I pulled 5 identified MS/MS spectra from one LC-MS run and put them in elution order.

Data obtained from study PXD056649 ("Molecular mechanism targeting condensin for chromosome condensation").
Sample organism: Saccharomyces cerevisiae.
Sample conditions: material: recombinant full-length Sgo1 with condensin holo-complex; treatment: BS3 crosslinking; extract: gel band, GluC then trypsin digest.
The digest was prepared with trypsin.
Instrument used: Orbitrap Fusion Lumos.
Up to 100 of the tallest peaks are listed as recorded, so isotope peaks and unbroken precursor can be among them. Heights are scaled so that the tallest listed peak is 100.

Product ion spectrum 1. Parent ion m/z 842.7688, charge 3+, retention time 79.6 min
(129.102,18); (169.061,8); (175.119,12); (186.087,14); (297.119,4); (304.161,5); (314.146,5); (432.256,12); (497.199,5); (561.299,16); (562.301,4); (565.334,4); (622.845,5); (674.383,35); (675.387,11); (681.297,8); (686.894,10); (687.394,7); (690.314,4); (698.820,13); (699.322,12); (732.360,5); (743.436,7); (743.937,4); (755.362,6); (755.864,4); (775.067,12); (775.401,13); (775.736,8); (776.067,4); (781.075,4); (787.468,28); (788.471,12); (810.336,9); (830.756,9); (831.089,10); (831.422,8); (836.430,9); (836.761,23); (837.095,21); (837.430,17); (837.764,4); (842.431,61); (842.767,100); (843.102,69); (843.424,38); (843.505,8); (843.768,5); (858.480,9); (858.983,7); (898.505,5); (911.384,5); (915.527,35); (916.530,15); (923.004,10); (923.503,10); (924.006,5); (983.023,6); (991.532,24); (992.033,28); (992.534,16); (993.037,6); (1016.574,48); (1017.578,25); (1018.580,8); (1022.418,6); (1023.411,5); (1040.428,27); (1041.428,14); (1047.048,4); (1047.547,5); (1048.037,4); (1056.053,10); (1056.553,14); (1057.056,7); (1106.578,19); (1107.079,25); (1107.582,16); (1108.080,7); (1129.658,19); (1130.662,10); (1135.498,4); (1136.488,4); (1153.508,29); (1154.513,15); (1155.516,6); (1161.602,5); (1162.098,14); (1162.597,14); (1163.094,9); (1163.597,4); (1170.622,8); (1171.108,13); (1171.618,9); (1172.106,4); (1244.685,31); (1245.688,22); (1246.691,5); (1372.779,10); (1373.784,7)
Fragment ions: [(175.12, "y1 +R"), (304.16, "y2 +E"), (432.26, "y3 +K"), (561.30, "y4 +E"), (674.38, "y5 +L"), (787.47, "y6 +L"), (915.53, "y7 +Q"), (1016.57, "y8 +T"), (1129.66, "y9 +L"), (565.33, "y9^2"), (1244.69, "y10 +D"), (622.85, "y10^2"), (1372.78, "y11 +K"), (686.89, "y11^2"), (743.44, "y12^2 +I"), (858.48, "y14^2 +TE"), (923.00, "y15^2 +E"), (991.53, "y16^2 +H"), (1056.05, "y17^2 +E"), (1106.58, "y18^2 +T"), (186.09, "b2 +GQ"), (314.15, "b3 +Q"), (681.30, "b6 +TEH"), (810.34, "b7 +E"), (911.38, "b8 +T"), (1040.43, "b9 +E"), (1153.51, "b10 +I"), (698.82, "b12^2 +KD"), (755.36, "b13^2 +L"), (898.51, "y7-17"), (983.02, "y16-17^2"), (1047.05, "y17-18^2"), (1161.60, "y19-18^2"), (1162.10, "y19-17^2"), (169.06, "b2-17"), (297.12, "b3-17"), (1022.42, "b9-18"), (1135.50, "b10-18"), (1136.49, "b10-17"), (690.31, "b12-17^2"), (836.43, "p-18^3"), (836.76, "p-17^3"), (842.43, "p^3"), (497.20, "TEHE internal"), (562.30, "y4+i"), (675.39, "y5+i"), (687.39, "y11^2+i"), (699.32, "b12^2+i"), (743.94, "y12^2+i"), (755.86, "b13^2+i"), (788.47, "y6+i"), (837.10, "p-17^3+i"), (837.43, "p-17^3+2i"), (837.76, "p-17^3+3i"), (842.77, "p^3+i"), (843.10, "p^3+2i"), (858.98, "y14^2+i"), (916.53, "y7+i"), (923.50, "y15^2+i"), (924.01, "y15^2+2i"), (992.03, "y16^2+i"), (992.53, "y16^2+2i"), (993.04, "y16^2+3i"), (1017.58, "y8+i"), (1018.58, "y8+2i"), (1041.43, "b9+i"), (1047.55, "y17-18^2+i"), (1056.55, "y17^2+i"), (1057.06, "y17^2+2i"), (1107.08, "y18^2+i"), (1107.58, "y18^2+2i"), (1108.08, "y18^2+3i"), (1130.66, "y9+i"), (1154.51, "b10+i"), (1155.52, "b10+2i"), (1162.60, "y19-17^2+i"), (1163.09, "y19-17^2+2i"), (1163.60, "y19-17^2+3i"), (1245.69, "y10+i"), (1246.69, "y10+2i"), (1373.78, "y11+i")]
Assignment: GQQTEHETEIKDLTQLLEKER as its M+1 isotope (confidence 99%)
Measured neutral mass: 2525.285 Da (M+1 peak)

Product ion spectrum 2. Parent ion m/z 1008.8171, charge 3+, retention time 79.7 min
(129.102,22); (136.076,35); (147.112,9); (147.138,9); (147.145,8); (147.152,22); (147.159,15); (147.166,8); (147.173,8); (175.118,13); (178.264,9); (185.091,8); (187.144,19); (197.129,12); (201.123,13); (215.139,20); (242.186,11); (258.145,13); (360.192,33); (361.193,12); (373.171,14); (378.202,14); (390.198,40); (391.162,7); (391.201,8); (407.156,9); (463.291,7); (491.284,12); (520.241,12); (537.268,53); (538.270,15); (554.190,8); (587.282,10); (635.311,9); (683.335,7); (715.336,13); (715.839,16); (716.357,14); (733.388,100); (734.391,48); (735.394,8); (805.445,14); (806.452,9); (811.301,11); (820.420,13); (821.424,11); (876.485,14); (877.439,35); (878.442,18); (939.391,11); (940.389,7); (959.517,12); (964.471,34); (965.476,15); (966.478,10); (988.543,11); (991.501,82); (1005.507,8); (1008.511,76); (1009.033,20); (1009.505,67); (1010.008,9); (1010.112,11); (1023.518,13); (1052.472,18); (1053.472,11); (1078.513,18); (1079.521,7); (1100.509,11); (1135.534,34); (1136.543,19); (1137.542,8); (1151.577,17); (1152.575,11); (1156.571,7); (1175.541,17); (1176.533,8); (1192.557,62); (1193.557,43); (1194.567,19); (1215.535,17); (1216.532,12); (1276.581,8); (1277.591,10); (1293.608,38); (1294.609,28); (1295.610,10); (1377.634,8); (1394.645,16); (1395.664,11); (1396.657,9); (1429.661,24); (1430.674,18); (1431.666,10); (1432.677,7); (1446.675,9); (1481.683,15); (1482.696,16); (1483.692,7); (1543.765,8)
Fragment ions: [(147.11, "y1 +K"), (390.20, "y3 +NE"), (537.27, "y4 +F"), (733.39, "y6 +PV"), (820.42, "y7 +S"), (877.44, "y8 +G"), (964.47, "y9 +S"), (1078.51, "y10 +N"), (1135.53, "y11 +G"), (1192.56, "y12 +G"), (1293.61, "y13 +T"), (1394.65, "y14 +T"), (1481.68, "y15 +S"), (215.14, "b2 +IT"), (378.20, "b3 +Y"), (491.28, "b4 +L"), (805.45, "b7 +KGE"), (876.49, "b8 +A"), (1023.52, "b9 +M[+15.9949]"), (1151.58, "b10 +Q"), (1429.66, "b12 +YD"), (715.34, "b12^2"), (129.10, "y1-18"), (258.15, "y2-18"), (373.17, "y3-17"), (520.24, "y4-17"), (716.36, "y6-17"), (1175.54, "y12-17"), (1276.58, "y13-17"), (1377.63, "y14-17"), (1446.68, "y27-18^2"), (197.13, "b2-18"), (360.19, "b3-18"), (959.52, "b9-64"), (1005.51, "b9-18"), (187.14, "a2"), (463.29, "a4"), (185.09, "SP internal"), (201.12, "LS internal"), (242.19, "LK internal"), (391.16, "FNE internal"), (407.16, "QYD internal"), (554.19, "M[+15.9949]QYD internal"), (587.28, "PVFNE internal"), (136.08, "imm Y"), (361.19, "b3-18+i"), (391.20, "y3+i"), (538.27, "y4+i"), (715.84, "b12^2+i"), (734.39, "y6+i"), (735.39, "y6+2i"), (806.45, "b7+i"), (821.42, "y7+i"), (878.44, "y8+i"), (965.48, "y9+i"), (966.48, "y9+2i"), (1079.52, "y10+i"), (1136.54, "y11+i"), (1137.54, "y11+2i"), (1152.58, "b10+i"), (1193.56, "y12+i"), (1194.57, "y12+2i"), (1277.59, "y13-17+i"), (1294.61, "y13+i"), (1295.61, "y13+2i"), (1430.67, "b12+i"), (1431.67, "b12+2i"), (1432.68, "b12+3i"), (1482.70, "y15+i"), (1483.69, "y15+2i")]
Assignment: ITYLKGEAM[+15.9949]QYDLSTTGGNSGSPVFNEK as its M+1 isotope (confidence 99%)
Measured neutral mass: 3023.429 Da (M+1 peak)

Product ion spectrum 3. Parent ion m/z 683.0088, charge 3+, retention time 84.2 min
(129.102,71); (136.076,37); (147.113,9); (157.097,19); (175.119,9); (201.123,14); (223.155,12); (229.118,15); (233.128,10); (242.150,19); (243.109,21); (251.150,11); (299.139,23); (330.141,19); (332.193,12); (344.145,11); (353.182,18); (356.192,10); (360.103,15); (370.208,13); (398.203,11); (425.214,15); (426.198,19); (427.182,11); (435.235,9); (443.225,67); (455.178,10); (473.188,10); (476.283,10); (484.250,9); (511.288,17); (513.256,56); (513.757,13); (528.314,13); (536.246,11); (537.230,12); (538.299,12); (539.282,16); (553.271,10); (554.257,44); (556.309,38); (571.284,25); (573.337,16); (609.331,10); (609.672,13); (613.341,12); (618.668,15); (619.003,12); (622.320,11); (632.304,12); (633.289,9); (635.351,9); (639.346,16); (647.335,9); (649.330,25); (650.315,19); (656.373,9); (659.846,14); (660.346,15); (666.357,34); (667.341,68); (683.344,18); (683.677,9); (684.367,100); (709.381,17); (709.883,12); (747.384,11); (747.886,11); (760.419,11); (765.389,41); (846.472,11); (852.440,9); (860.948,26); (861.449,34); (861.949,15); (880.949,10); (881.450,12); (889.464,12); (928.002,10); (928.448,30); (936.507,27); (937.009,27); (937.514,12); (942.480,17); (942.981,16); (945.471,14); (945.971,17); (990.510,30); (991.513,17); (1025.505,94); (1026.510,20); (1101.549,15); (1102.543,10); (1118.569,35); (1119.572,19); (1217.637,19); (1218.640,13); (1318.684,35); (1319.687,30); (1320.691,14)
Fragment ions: [(147.11, "y1 +K"), (647.34, "y5"), (760.42, "y6 +L"), (889.46, "y7 +E"), (990.51, "y8 +T"), (1118.57, "y9 +Q"), (1217.64, "y10 +V"), (1318.68, "y11 +T"), (659.85, "y11^2"), (709.38, "y12^2 +V"), (880.95, "y15^2 +DDL"), (945.47, "y16^2 +E"), (157.10, "b2 +GV"), (1101.55, "y9-17"), (129.10, "a2"), (344.15, "VED internal"), (360.10, "EDD internal"), (473.19, "EDDL internal"), (660.35, "y11^2+i"), (709.88, "y12^2+i"), (881.45, "y15^2+i"), (945.97, "y16^2+i"), (991.51, "y8+i"), (1102.54, "y9-17+i"), (1119.57, "y9+i"), (1218.64, "y10+i"), (1319.69, "y11+i"), (1320.69, "y11+2i")]
Assignment: GVEDDLVTVQTELNEEKK as its M+1 isotope (confidence 90%)
Measured neutral mass: 2046.005 Da (M+1 peak)

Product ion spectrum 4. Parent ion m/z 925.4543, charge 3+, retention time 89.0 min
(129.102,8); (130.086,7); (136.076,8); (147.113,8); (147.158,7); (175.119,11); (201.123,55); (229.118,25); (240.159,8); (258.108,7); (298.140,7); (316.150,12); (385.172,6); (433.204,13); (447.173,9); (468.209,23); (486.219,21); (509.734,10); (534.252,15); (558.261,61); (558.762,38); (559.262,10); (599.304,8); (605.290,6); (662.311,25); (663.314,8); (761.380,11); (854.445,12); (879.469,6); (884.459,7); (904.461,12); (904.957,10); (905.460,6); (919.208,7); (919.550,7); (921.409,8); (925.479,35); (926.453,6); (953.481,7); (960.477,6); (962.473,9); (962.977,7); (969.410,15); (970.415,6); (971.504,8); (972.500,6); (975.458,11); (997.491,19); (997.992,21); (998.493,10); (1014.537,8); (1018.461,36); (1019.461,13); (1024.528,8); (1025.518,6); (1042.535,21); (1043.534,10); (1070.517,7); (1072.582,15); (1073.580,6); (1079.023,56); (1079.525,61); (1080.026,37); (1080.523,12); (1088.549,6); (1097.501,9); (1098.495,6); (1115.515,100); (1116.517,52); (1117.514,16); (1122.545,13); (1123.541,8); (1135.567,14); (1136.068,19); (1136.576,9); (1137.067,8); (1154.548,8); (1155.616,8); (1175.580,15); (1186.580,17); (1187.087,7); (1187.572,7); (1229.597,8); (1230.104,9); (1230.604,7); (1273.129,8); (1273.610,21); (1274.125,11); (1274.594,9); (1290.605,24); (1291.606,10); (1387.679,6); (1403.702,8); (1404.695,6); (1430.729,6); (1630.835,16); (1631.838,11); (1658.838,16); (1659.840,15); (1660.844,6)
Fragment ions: [(147.11, "y1 +K"), (433.20, "y4 +GND"), (534.25, "y5 +T"), (605.29, "y6 +A"), (662.31, "y7 +G"), (761.38, "y8 +V"), (921.41, "y9 +C[+57.0215]"), (1018.46, "y10 +P"), (509.73, "y10^2"), (1115.52, "y11 +P"), (558.26, "y11^2"), (904.46, "y18^2"), (997.49, "y20^2 +AD"), (1079.02, "y21^2 +Y"), (1135.57, "y22^2 +I"), (1229.60, "y24^2 +ST"), (1273.13, "y25^2 +S"), (229.12, "b2 +DI"), (316.15, "b3 +S"), (1122.55, "b10"), (1387.68, "b13 +PPA"), (1658.84, "b16 +LSA"), (129.10, "y1-18"), (130.09, "y1-17"), (1097.50, "y11-18"), (1070.52, "y21-17^2"), (298.14, "b3-18"), (385.17, "b4-18"), (486.22, "b5-18"), (599.30, "b6-18"), (201.12, "a2"), (1630.84, "a16"), (136.08, "imm Y"), (558.76, "y11^2+i"), (559.26, "y11^2+2i"), (663.31, "y7+i"), (904.96, "y18^2+i"), (905.46, "y18^2+2i"), (997.99, "y20^2+i"), (998.49, "y20^2+2i"), (1019.46, "y10+i"), (1079.53, "y21^2+i"), (1080.03, "y21^2+2i"), (1080.52, "y21^2+3i"), (1098.50, "y11-18+i"), (1116.52, "y11+i"), (1117.51, "y11+2i"), (1123.54, "b10+i"), (1136.07, "y22^2+i"), (1136.58, "y22^2+2i"), (1230.10, "y24^2+i"), (1230.60, "y24^2+2i"), (1631.84, "a16+i"), (1659.84, "b16+i"), (1660.84, "b16+2i")]
Assignment: DISSTIYADRPPALSAPPC[+57.0215]VGATGNDK as its M+1 isotope (confidence 99%)
Measured neutral mass: 2773.341 Da (M+1 peak)

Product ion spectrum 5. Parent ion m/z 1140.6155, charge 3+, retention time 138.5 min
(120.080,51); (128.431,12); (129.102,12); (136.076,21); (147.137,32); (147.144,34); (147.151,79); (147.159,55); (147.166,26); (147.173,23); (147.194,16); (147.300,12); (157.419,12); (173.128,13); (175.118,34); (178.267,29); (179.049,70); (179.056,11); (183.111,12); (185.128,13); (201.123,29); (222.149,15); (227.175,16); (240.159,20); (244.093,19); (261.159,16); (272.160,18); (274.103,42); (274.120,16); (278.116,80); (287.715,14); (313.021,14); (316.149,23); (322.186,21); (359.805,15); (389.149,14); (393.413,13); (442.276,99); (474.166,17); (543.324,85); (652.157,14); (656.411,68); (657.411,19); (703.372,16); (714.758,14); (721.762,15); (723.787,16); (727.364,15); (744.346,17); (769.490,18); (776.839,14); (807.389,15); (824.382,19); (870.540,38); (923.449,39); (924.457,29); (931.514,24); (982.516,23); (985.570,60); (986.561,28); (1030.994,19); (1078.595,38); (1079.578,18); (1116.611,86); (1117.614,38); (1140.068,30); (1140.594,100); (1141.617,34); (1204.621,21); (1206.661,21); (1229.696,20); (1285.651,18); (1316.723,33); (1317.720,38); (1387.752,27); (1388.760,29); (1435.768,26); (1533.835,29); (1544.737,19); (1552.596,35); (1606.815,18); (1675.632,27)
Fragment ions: [(175.12, "y1 +R"), (442.28, "y4 +PAV"), (543.32, "y5 +T"), (656.41, "y6 +I"), (769.49, "y7 +L"), (870.54, "y8 +T"), (985.57, "y9 +D"), (1116.61, "y10 +M"), (1229.70, "y11 +L"), (1316.72, "y12 +S"), (1387.75, "y13 +A"), (824.38, "b7"), (923.45, "b8 +V"), (272.16, "IAS internal"), (136.08, "imm Y"), (657.41, "y6+i"), (924.46, "b8+i"), (1117.61, "y10+i"), (1317.72, "y12+i"), (1388.76, "y13+i")]
Assignment: SSYMLELVNTPLTENILIASLMDTLITPAVR as its M+1 isotope (confidence 90%)
Measured neutral mass: 3418.825 Da (M+1 peak)